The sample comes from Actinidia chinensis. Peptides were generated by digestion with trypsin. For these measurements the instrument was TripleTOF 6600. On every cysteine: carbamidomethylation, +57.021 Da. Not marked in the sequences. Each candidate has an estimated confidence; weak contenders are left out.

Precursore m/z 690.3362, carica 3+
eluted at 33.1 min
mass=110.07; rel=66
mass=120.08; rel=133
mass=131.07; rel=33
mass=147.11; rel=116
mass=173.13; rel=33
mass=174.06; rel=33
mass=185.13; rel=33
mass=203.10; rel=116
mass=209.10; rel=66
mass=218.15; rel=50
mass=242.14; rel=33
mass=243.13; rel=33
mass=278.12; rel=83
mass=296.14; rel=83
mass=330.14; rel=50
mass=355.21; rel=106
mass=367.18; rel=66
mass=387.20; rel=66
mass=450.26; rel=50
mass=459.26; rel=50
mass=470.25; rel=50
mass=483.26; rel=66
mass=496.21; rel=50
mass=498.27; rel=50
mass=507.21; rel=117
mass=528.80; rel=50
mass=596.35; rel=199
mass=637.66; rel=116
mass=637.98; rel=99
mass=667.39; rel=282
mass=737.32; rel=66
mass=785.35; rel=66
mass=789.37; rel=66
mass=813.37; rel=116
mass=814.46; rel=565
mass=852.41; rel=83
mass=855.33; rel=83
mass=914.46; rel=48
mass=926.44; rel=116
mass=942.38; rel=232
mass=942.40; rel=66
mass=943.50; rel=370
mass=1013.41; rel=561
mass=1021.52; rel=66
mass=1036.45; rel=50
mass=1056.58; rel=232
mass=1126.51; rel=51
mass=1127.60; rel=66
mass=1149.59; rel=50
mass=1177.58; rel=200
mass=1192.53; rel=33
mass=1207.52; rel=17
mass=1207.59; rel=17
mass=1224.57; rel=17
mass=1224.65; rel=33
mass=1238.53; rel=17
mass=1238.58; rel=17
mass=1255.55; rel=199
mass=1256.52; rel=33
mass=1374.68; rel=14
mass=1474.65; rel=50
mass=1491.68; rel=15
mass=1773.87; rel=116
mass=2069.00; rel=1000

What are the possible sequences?
ASHAESTEEALEFALQHAK, probability 0.99

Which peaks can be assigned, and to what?
* 110.07 = immonium H
* 120.08 = immonium F
* 147.11 = y1+
* 185.13 = AL internal
* 209.10 = HA internal
* 218.15 = y2+
* 278.12 = b3-H2O+
* 296.14 = b3+
* 355.21 = y3+
* 483.26 = y4+
* 496.21 = b5+
* 507.21 = b10++
* 528.80 = y9++
* 596.35 = y5+
* 667.39 = y6+
* 737.32 = b14++
* 814.46 = y7+
* 926.44 = b17++
* 942.38 = b9+
* 943.50 = y8+
* 1013.41 = b10+
* 1056.58 = y9+
* 1126.51 = b11+
* 1127.60 = y10+
* 1255.55 = b12+
* 1773.87 = y16+
* 2069.00 = p+

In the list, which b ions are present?
b3, b5, b9, b10, b11, b12, b14 and b17.